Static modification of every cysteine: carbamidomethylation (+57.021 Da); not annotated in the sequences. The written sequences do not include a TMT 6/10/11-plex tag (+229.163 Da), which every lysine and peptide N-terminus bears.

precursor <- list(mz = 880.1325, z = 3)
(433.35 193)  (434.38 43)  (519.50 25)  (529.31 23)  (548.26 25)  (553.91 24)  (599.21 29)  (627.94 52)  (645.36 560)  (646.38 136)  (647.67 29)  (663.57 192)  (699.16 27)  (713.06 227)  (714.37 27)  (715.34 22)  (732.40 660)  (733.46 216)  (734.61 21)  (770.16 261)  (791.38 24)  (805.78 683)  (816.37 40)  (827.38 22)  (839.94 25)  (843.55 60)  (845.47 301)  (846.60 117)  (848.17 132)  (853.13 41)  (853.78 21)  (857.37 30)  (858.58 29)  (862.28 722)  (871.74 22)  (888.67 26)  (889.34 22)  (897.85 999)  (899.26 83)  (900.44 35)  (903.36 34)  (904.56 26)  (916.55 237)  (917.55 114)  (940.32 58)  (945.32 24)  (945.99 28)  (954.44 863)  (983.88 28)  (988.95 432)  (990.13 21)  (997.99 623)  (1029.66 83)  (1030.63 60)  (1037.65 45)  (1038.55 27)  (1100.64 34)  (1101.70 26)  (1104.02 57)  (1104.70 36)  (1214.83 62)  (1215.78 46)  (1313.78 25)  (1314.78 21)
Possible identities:
- VAEWQGHCGAVNALAISPDGK (prob. 99%)
Modified residues: only the fixed ones; Precursor mass error: +0.7 ppm; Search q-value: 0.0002; Source protein: WD-40 repeat protein (PAPYR_7682, A0ABQ8UCF2); Species: Paratrimastix pyriformis; Measured neutral mass: 2637.376 Da
Assignments: y2 433.35; y2 M+1 434.38; b3 529.31; y3 548.26; y4 645.36; y4 M+1 646.38; b10++ 663.57; b11++ 713.06; y5 732.40; y5 M+1 733.46; b12++ 770.16; b13++ 805.78; b5 843.55; y6 845.47; y6 M+1 846.60; b14++ 862.28; b15++ 897.85; y7 916.55; y7 M+1 917.55; b16++ 954.44; b17++ 997.99; y8 1029.66; y8 M+1 1030.63; b7 1037.65; b7 M+1 1038.55; y9 1100.64; y9 M+1 1101.70; y10 1214.83; y10 M+1 1215.78; y11 1313.78; y11 M+1 1314.78

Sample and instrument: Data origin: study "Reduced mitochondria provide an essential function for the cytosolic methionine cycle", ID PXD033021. Organism: Paratrimastix pyriformis. Experimental condition: material: cells; tmt channels: differential centrifugation subcellular fractions (LOPIT). The peptides come from proteins digested with trypsin. Acquisition: CID on Orbitrap Fusion. Fragment tolerance: 0.5 m/z.